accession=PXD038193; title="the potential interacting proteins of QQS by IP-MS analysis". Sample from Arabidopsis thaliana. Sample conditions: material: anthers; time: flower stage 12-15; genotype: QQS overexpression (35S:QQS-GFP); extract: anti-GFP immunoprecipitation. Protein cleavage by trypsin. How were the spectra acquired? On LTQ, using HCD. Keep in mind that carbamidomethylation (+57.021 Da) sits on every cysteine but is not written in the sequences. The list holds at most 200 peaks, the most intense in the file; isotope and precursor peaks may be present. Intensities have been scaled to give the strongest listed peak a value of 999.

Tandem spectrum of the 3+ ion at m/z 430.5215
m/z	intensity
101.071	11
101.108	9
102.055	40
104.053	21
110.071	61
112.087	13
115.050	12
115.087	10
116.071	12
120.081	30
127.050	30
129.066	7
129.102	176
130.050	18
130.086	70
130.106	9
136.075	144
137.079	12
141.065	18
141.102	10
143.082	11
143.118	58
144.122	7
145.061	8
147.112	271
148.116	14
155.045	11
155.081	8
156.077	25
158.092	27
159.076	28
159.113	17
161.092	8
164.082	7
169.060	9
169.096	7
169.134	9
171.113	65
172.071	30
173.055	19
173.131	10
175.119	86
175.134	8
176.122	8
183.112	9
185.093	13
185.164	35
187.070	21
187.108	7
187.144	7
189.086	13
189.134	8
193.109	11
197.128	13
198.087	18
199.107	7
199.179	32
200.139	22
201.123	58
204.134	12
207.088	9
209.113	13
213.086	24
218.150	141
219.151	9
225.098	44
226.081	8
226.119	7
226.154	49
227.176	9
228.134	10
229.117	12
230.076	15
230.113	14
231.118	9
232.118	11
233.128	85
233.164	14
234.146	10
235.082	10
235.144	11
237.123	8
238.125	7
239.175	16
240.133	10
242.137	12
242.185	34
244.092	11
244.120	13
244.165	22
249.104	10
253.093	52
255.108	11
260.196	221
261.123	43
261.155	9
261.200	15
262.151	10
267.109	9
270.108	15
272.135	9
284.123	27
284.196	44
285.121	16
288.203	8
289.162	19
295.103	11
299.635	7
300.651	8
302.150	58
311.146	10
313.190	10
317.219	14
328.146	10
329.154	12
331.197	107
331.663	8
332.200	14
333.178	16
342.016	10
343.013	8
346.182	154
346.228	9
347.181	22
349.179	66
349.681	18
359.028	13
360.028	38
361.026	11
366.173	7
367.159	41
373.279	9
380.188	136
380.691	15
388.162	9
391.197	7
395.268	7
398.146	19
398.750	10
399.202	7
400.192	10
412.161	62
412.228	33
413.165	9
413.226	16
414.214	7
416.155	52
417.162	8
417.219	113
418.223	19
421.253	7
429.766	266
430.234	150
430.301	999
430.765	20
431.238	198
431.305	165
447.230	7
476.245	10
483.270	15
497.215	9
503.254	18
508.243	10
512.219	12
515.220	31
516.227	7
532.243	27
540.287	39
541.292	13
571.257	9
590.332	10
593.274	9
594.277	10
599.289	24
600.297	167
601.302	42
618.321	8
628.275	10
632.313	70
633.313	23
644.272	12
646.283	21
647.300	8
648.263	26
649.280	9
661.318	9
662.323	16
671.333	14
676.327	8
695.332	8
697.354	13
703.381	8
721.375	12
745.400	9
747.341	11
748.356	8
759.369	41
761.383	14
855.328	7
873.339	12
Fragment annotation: 102.055 imm. E, 110.071 imm. H, 112.087 imm. R-NH3, 127.050 b2 2+, 136.075 imm. Y, 137.079 imm. Y 13C, 158.092 y1-NH3, 175.119 y1, 176.122 y1 13C, 209.113 y4 2+, 225.098 a2, 226.081 internal EGG-H2O, 230.076 internal GGD, 235.082 b2-H2O, 244.092 internal EGG, 253.093 b2, 272.135 y2-NH3, 289.162 y2, 329.154 y3-NH3, 346.182 y3, 398.146 b3-H2O, 400.192 y4-NH3, 416.155 b3, 417.162 b3 13C, 417.219 y4, 418.223 y4 13C, 497.215 b4-H2O, 515.220 b4, 516.227 b4 13C, 532.243 y5, 571.257 y6-H2O, 628.275 y7-H2O, 644.272 b5, 646.283 y7, 855.328 b8-H2O, 873.339 b8
ID: N(+0.98)HYVEGGDAGNR
Confidence: very strong, 99%
Other contenders: none
Chemical formula: C52H76N18O21
Explained intensity: 17%
Bonds covered: 9 of 11
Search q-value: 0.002
Measured neutral mass: 1288.543 Da